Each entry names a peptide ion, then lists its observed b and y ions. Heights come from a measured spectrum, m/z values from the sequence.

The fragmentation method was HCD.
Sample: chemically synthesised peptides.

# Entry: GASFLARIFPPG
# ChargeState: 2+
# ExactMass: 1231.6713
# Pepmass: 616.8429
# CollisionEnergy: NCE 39
#Product m/z	Abund	Annotation
1104.620	2	y10
1017.588	4	y9
963.541	18	b9
870.520	12	y8
816.473	14	b8
757.436	13	y7
703.389	30	b7
686.398	4	y6
547.287	1	b6
476.250	2	b5
417.213	1	y4
408.740	1	b8++
363.166	2	b4
352.198	1	b7++
270.145	100	y3
216.098	6	b3
173.092	65	y2
129.066	5	b2

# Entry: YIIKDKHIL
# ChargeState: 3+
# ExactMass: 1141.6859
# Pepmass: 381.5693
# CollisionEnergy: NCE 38
#Product m/z	Abund	Annotation
866.546	11	y7
753.462	54	y6
625.367	30	y5
510.340	16	y4
433.777	9	y7++
382.245	100	y3
381.231	25	b6++
377.235	20	y6++
277.155	11	b2
245.186	26	y2
132.102	46	y1

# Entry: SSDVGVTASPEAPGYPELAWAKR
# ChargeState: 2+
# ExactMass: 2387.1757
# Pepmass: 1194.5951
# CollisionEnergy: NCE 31
#Product m/z	Abund	Annotation
1843.934	18	y17
1742.886	15	y16
1671.849	29	y15
1584.817	88	y14
1487.764	4	y13
1358.722	23	y12
1287.684	100	y11
1190.632	4	y10
1133.610	5	y9
1101.506	5	b12
1030.469	3	b11
1000.515	6	y19++
970.547	46	y8
922.471	6	y17++
836.428	9	y15++
804.373	12	b9
792.912	11	y14++
744.452	6	y6
717.341	11	b8
679.864	4	y12++
646.304	10	b7
644.346	6	y11++
631.367	8	y5
560.330	10	y4
545.257	17	b6
446.188	29	b5
389.167	10	b4
374.251	9	y3
303.214	5	y2
290.098	17	b3
175.119	11	y1

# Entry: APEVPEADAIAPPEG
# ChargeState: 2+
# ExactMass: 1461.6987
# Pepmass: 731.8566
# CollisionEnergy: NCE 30
#Product m/z	Abund	Annotation
1064.526	9	b11
993.489	7	b10
880.405	7	b9
840.410	1	y9
809.368	4	b8
694.341	2	b7
623.304	3	b6
470.225	6	y5
399.187	100	y4
397.208	4	b4
302.135	27	y3
298.140	7	b3
205.082	1	y2
169.097	5	b2

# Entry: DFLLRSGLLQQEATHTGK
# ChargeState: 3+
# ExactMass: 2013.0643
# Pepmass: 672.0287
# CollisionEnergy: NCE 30
#Product m/z	Abund	Annotation
1143.652	21	b10
1015.594	58	b9
999.485	12	y9
902.509	100	b8
876.492	26	y16++
871.427	38	y8
819.950	18	y15++
789.425	24	b7
763.408	6	y14++
743.368	42	y7
645.372	10	b5
636.359	6	b11++
614.326	32	y6
556.788	2	y10++
543.289	16	y5
508.300	2	b9++
500.246	3	y9++
451.758	3	b8++
442.241	19	y4
436.217	2	y8++
395.216	2	b7++
376.187	13	b3
305.182	20	y3
263.103	35	b2
204.134	10	y2
147.113	5	y1

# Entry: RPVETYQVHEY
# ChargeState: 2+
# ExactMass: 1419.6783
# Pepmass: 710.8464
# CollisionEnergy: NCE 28
#Product m/z	Abund	Annotation
1264.584	3	y10
1110.569	9	b9
973.510	71	b8
939.421	1	y7
874.442	21	b7
838.373	1	y6
746.383	5	b6
675.310	2	y5
620.309	100	b10++
583.320	3	b5
555.788	74	b9++
547.251	7	y4
487.259	4	b8++
482.272	3	b4
448.183	36	y3
437.725	7	b7++
373.695	1	b6++
353.230	1	b3
311.124	3	y2
254.161	1	b2
182.081	1	y1

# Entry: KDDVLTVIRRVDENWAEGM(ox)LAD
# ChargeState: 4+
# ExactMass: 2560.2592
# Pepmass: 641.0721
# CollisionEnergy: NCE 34
#Product m/z	Abund	Annotation
1122.557	10	b19++
1049.040	25	b18++
1020.529	4	b17++
956.008	4	b16++
920.489	3	b15++
827.450	2	b14++
786.402	2	b20+++
771.425	1	b7
770.428	2	b13++
748.707	40	b19+++
705.907	8	b12++
699.696	100	b18+++
680.688	14	b17+++
637.674	25	b16+++
613.995	10	b15+++
571.309	1	b5
551.969	4	b14+++
470.940	1	b12+++
458.225	1	b4
359.156	5	b3
318.166	2	y3
244.129	3	b2
205.082	27	y2
134.045	20	y1

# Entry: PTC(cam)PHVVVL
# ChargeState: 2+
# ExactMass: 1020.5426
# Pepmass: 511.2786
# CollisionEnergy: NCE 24
#Product m/z	Abund	Annotation
924.497	5	y8
890.455	10	b8
823.449	8	y7
791.387	34	b7
692.318	18	b6
663.419	5	y6
593.250	12	b5
566.366	2	y5
445.731	73	b8++
396.197	100	b7++
359.138	3	b3
346.663	44	b6++
330.239	3	y3
297.129	10	b5++
231.170	28	y2
199.108	7	b2
132.102	8	y1

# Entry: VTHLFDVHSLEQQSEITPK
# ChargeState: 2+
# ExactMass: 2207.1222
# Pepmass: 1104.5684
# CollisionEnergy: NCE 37
#Product m/z	Abund	Annotation
1621.797	8	b14
1396.707	8	y12
1278.648	11	b11
1036.521	9	b9
949.489	12	b8
812.430	19	b7
713.362	34	b6
674.372	8	y6
598.335	14	b5
451.266	37	b4
345.213	31	y3
338.182	100	b3
244.166	99	y2
147.113	29	y1

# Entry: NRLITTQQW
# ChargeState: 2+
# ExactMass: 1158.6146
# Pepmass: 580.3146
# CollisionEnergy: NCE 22
#Product m/z	Abund	Annotation
955.532	89	b8
889.478	4	y7
827.473	85	b7
776.394	2	y6
699.415	36	b6
663.310	28	y5
598.367	40	b5
562.262	8	y4
497.319	100	b4
478.270	31	b8++
461.214	9	y3
414.240	12	b7++
384.235	7	b3
350.211	2	b6++
333.156	43	y2
299.687	1	b5++
271.151	8	b2
205.097	58	y1

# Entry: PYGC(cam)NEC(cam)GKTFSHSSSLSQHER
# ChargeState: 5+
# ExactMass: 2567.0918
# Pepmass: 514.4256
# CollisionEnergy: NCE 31
#Product m/z	Abund	Annotation
1030.491	16	y9
943.459	15	y8
856.427	16	y7
769.999	56	y20+++
769.395	19	y6
751.853	28	y13++
750.992	23	y19+++
697.648	42	y18+++
656.311	100	y5
627.795	29	y11++
616.620	41	y16+++
584.279	23	y10++
569.279	27	y4
563.276	31	y15+++
544.269	13	y14+++
542.554	12	b14+++
513.543	10	b13+++
501.571	26	y13+++
472.233	27	y8++
441.220	72	y3
428.717	14	y7++
389.855	16	y10+++
328.659	16	y5++
318.145	8	b3
304.162	29	y2
261.123	32	b2
221.114	29	y3++
175.119	43	y1

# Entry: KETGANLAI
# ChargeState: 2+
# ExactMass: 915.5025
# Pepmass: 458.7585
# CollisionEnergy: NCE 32
#Product m/z	Abund	Annotation
785.415	16	b8
714.378	61	b7
601.294	100	b6
487.251	18	b5
416.214	6	b4
359.193	4	b3
357.693	2	b7++
301.151	4	b6++
258.145	5	b2
244.129	3	b5++
203.139	37	y2
132.102	63	y1